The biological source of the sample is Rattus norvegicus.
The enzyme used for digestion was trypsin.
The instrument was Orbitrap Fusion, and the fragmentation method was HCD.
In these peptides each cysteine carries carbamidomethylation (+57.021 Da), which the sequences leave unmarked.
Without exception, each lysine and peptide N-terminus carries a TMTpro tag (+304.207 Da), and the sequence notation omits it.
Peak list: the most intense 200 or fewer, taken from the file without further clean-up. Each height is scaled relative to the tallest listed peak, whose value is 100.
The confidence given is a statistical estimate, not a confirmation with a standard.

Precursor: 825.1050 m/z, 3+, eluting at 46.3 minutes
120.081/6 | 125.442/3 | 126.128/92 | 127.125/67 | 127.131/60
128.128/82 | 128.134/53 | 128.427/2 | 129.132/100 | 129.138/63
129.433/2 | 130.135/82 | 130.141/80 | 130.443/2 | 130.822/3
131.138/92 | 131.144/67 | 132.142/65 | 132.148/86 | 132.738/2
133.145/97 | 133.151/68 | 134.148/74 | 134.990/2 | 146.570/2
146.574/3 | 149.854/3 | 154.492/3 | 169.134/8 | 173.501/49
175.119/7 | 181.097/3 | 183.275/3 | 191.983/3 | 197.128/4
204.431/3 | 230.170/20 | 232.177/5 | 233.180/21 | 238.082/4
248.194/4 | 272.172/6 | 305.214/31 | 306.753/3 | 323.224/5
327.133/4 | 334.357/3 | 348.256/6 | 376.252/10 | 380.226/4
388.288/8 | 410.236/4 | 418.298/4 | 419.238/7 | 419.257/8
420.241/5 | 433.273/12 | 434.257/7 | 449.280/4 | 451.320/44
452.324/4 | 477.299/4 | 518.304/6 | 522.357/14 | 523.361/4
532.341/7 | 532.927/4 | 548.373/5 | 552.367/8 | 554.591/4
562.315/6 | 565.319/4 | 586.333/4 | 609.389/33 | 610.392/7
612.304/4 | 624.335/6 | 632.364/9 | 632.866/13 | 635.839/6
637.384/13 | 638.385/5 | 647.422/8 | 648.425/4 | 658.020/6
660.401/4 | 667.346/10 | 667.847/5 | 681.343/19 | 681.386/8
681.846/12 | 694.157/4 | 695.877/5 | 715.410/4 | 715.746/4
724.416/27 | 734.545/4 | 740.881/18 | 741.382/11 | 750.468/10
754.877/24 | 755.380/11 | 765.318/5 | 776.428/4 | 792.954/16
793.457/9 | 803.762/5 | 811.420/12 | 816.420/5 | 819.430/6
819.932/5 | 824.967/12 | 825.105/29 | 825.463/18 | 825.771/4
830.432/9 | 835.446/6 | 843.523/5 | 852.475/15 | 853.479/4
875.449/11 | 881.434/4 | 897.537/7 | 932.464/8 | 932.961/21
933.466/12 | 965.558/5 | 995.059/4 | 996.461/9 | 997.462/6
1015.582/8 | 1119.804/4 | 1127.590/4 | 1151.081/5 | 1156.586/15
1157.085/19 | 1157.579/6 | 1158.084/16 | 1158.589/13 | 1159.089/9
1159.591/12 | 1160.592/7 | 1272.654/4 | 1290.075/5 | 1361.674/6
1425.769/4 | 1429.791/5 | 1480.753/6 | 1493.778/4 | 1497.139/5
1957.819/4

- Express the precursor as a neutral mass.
  Result 2472.293 Da; calc: (m/z − 1.00728) × 3.

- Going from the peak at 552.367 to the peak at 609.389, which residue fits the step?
  The residue mass of glycine (G) is 57.021, which matches the gap of 57.022.

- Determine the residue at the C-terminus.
  Lysine [K].

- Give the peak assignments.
  451.32 y1+ +K | 552.37 y2+ +T | 609.39 y3+ +G | 724.42 y4+ +D | 852.48 y5+ +Q | 965.56 y6+ +L | 1272.65 y8+ +CF | 433.27 b1+ +Q | 562.32 b2+ +E | 1361.67 b9+ | 681.34 b9++ | 754.88 b10++ +F | 811.42 b11++ +L | 875.45 b12++ +Q | 932.96 b13++ +D | 835.45 y5-NH3+ | 830.43 b4-NH3+ | 819.43 precursor-NH3+++ | 825.11 precursor+++ | 120.08 imm F | 305.21 tag ion | 126.13 tag reporter | 127.13 tag reporter | 127.13 tag reporter | 128.13 tag reporter | 128.13 tag reporter | 129.13 tag reporter | 129.14 tag reporter | 130.14 tag reporter | 130.14 tag reporter | 131.14 tag reporter | 131.14 tag reporter | 132.14 tag reporter | 132.15 tag reporter | 133.15 tag reporter | 133.15 tag reporter | 134.15 tag reporter | 452.32 y1+ isotope | 610.39 y3+ isotope | 681.85 b9++ isotope | 755.38 b10++ isotope | 853.48 y5+ isotope | 933.47 b13++ isotope

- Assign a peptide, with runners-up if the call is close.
  QEREPVGTCFLQDGTK
Assignment confidence: high

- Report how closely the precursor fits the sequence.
  m/z (calc) = 825.1049; error = +0.1 ppm.

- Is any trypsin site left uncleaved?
  1, C-terminal to R3.

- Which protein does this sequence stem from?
  Integrin subunit alpha V (Itgav, F1LZX9), residues 150 to 165 (not unique: other genes encoding it, 1).